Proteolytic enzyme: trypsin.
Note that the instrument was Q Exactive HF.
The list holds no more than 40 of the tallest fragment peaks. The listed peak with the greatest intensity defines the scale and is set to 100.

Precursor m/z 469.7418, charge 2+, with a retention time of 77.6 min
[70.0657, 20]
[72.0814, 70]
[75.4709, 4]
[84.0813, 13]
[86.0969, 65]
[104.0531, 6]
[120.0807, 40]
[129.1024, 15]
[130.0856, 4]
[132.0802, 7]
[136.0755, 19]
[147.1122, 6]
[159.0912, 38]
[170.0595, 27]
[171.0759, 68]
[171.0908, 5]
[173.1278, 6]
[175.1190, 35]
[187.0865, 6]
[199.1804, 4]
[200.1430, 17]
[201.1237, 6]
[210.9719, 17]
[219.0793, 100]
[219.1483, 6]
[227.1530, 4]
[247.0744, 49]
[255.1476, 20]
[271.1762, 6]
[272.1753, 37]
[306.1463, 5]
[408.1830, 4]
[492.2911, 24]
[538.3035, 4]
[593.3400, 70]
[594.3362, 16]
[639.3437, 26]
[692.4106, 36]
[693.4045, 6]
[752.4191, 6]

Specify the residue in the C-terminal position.
Arginine, symbol R.

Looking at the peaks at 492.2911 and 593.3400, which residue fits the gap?
They sit 101.0489 apart, and that matches threonine (T) (residue mass 101.0477).

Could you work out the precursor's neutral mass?
(m/z − 1.00728) × 2 = 937.469 Da.

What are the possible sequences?
1. DMVTGFIR	95%

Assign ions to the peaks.
72.0814: Imm-V; 86.0969: Imm-L/I; 104.0531: Imm-M; 120.0807: Imm-F; 173.1278: internal-VT-CO; 175.1190: y1; 201.1237: internal-VT; 219.0793: a2; 247.0744: b2; 271.1762: y2-NH3; 306.1463: internal-TGF; 492.2911: y4; 593.3400: y5; 692.4106: y6